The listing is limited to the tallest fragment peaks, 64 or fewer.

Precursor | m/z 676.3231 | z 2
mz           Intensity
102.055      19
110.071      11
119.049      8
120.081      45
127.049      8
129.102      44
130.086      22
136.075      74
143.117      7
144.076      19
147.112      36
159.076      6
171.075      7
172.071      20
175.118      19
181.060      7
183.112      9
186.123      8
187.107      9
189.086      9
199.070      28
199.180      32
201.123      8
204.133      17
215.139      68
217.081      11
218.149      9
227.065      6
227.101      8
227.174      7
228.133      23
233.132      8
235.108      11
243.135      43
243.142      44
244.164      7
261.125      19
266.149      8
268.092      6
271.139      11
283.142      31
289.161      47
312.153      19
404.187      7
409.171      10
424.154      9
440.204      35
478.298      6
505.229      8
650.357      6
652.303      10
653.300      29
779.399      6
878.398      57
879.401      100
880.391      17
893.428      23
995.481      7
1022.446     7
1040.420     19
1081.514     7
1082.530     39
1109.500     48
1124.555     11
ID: LESENED[Carbamidomethyl]FLAK (0.60); LESENE[Carbamidomethyl]DFLAK (0.10)
Localization is not certain.
Precursor neutral mass: 1350.632 Da
Fragment annotation, assuming the first: 147.112 y1, 218.149 y2, 478.298 y4, 650.357 y5, 779.399 y6, 893.428 y7, 1109.500 y9, 243.135 b2, 129.102 y1-H2O, 130.086 y1-NH3, 201.123 y2-NH3, 312.153 b3-H2O, 215.139 a2, 102.055 E immonium, 120.081 F immonium

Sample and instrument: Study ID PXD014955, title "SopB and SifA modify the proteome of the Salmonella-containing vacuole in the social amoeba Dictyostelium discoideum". The study's record names Dictyostelium discoideum and Salmonella enterica subsp. enterica serovar Typhimurium str. 14028S. The protease used was trypsin. Fragmentation by HCD; spectra measured on Q Exactive.